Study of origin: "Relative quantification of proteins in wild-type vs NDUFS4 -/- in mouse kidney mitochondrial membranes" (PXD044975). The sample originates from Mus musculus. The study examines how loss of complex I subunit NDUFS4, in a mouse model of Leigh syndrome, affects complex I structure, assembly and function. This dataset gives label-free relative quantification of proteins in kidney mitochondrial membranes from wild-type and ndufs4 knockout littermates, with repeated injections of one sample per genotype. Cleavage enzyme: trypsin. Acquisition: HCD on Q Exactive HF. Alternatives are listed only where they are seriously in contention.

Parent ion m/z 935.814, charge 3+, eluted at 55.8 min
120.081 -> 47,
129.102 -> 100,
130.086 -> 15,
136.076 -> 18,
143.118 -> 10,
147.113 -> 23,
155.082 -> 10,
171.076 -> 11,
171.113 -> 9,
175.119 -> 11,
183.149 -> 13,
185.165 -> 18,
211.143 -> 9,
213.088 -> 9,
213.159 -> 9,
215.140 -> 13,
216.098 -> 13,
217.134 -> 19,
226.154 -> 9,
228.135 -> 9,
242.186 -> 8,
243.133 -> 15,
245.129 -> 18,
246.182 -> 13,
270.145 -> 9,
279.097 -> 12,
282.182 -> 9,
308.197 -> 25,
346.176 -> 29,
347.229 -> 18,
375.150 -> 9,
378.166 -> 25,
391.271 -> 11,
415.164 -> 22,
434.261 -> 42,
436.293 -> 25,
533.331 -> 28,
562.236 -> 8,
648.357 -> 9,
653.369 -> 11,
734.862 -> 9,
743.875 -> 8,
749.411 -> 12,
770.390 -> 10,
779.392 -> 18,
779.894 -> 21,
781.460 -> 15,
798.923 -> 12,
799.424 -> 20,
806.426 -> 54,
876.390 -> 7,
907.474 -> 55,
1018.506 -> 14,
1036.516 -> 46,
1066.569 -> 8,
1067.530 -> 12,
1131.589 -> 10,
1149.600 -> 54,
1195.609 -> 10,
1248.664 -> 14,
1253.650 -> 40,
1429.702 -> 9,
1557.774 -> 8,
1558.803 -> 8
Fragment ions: 147.113 (y1 +K), 246.182 (y2 +V), 347.229 (y3 +T), 434.261 (y4 +S), 533.331 (y5 +V), 648.357 (y6 +D), 749.411 (y7 +T), 806.426 (y8 +G), 907.474 (y9 +T), 1036.516 (y10 +E), 1149.600 (y11 +L), 1248.664 (y12 +V), 226.154 (b2 +KP), 436.293 (b4 +PL), 781.460 (b7 +PFT), 1066.569 (b10 +PGM), 1195.609 (b11 +E), 743.875 (b14^2+ +FSG), 1557.774 (b15 +A), 779.392 (b15^2+), 129.102 (y1-H2O), 130.086 (y1-NH3), 1018.506 (y10-H2O), 1131.589 (y11-H2O), 734.862 (b14-H2O^2+), 770.390 (b15-H2O^2+), 143.118 (AV-CO internal), 155.082 (PG internal), 171.113 (AV internal), 183.149 (PL-CO internal), 185.165 (VL-CO internal), 211.143 (PL internal), 213.159 (VL internal), 215.140 (LE-CO internal), 216.098 (SGA internal), 217.134 (PF-CO internal), 228.135 (GAV internal), 243.133 (LE internal), 245.129 (PF internal), 308.197 (PPL internal), 346.176 (PFT internal), 375.150 (TGTD internal), 415.164 (PGME internal), 562.236 (PGMEF internal), 653.369 (PPLPFT internal), 120.081 (F immonium), 779.894 (b15^2+ M+1)
Match: KPPLPFTPGMEFSGAVLETGTDVSTVK
P(correct): 99%
Not ruled out: -
Modifications: none; Explained intensity: 81%; Bonds covered: 18 of 26; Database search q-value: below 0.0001; From protein: Quinone oxidoreductase-like protein 2 (Cryzl2, Q3UNZ8); Taxon: Mus musculus; Precursor neutral mass: 2804.420 Da